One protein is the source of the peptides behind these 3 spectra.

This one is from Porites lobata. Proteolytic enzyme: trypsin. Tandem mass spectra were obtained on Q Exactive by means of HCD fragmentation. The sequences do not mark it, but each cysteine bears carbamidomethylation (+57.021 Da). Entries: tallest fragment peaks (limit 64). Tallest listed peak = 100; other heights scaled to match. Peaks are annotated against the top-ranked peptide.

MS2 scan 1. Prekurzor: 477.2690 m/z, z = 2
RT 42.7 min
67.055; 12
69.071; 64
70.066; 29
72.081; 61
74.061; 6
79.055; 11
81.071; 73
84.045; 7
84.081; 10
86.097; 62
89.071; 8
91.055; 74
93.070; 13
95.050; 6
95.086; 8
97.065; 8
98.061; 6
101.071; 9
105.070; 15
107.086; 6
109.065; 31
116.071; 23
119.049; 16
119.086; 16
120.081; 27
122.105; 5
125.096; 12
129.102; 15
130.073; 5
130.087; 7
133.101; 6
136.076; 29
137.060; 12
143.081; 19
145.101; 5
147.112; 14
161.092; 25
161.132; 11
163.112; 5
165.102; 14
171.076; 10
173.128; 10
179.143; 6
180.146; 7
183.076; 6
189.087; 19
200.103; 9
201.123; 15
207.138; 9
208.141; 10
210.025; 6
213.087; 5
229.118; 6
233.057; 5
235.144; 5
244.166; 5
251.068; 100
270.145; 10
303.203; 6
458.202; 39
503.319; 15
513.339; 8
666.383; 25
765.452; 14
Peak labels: 147.112 is y1; 303.203 is y3; 503.319 is y5; 666.383 is y6; 765.452 is y7; 189.087 is b2; 129.102 is y1-18; 130.087 is y1-17; 171.076 is b2-18; 270.145 is b3-18; 161.092 is a2; 72.081 is imm. V; 74.061 is imm. T; 84.081 is imm. K-17; 86.097 is imm. L/I; 136.076 is imm. Y
Ranked matches:
  STVYSLGVK (confidence 0.99)

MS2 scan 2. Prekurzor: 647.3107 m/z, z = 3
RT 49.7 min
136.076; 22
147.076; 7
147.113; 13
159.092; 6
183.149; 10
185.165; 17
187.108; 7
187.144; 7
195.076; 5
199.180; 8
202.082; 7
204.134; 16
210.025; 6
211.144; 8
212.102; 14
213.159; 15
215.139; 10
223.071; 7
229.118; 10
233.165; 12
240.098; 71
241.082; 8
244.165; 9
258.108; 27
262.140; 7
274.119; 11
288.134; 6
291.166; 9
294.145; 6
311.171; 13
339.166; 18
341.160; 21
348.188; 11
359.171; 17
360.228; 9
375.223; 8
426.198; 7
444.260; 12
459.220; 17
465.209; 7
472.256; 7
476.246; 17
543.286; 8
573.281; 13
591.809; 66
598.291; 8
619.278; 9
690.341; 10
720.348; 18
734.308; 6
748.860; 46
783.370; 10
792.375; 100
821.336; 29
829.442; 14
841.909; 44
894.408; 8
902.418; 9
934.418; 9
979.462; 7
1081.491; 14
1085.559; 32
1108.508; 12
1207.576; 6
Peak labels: 147.113 is y1; 204.134 is y2; 291.166 is y3; 348.188 is y4; 476.246 is y5; 690.341 is y7; 902.418 is y9; 573.281 is y11^2; 720.348 is y13^2; 748.860 is y14^2; 792.375 is y15^2; 841.909 is y16^2; 258.108 is b2; 187.108 is y2-17; 459.220 is y5-17; 783.370 is y15-18^2; 240.098 is b2-18; 241.082 is b2-17; 339.166 is b3-18; 426.198 is b4-18; 202.082 is internal GSG
Ranked matches:
  EQVSGFFSRPDVDQGSGK (confidence 0.99)

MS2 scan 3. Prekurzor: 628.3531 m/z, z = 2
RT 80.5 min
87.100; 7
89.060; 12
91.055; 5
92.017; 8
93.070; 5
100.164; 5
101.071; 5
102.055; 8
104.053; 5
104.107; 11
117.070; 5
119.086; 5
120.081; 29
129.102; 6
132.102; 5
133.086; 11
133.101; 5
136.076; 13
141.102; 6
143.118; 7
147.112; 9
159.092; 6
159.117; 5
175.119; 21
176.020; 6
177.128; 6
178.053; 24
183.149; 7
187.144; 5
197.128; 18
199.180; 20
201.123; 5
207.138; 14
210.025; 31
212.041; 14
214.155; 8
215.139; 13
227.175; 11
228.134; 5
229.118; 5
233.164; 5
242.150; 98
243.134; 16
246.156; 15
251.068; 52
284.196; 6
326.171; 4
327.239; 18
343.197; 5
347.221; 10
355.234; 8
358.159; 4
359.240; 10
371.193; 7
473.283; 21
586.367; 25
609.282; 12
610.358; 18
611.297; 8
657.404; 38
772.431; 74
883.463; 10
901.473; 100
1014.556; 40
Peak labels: 175.119 is y1; 246.156 is y2; 359.240 is y3; 473.283 is y4; 586.367 is y5; 657.404 is y6; 772.431 is y7; 901.473 is y8; 1014.556 is y9; 242.150 is b3; 355.234 is b4; 883.463 is y8-18; 101.071 is a2; 214.155 is a3; 327.239 is a4; 199.180 is internal LL-28; 215.139 is internal LE-28; 227.175 is internal LL; 228.134 is internal LN; 243.134 is internal LE; 284.196 is internal GLL; 358.159 is internal LED; 102.055 is imm. E
Ranked matches:
  AGLLEDALNLAR (confidence 0.99)

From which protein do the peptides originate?
Aminopeptidase (PLOB_00050145, A0ABN8Q1J9).

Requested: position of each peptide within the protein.
AGLLEDALNLAR (696-707), STVYSLGVK (840-848), EQVSGFFSRPDVDQGSGK (962-979).

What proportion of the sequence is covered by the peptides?
Sequence coverage: 39/1043 residues, 4%.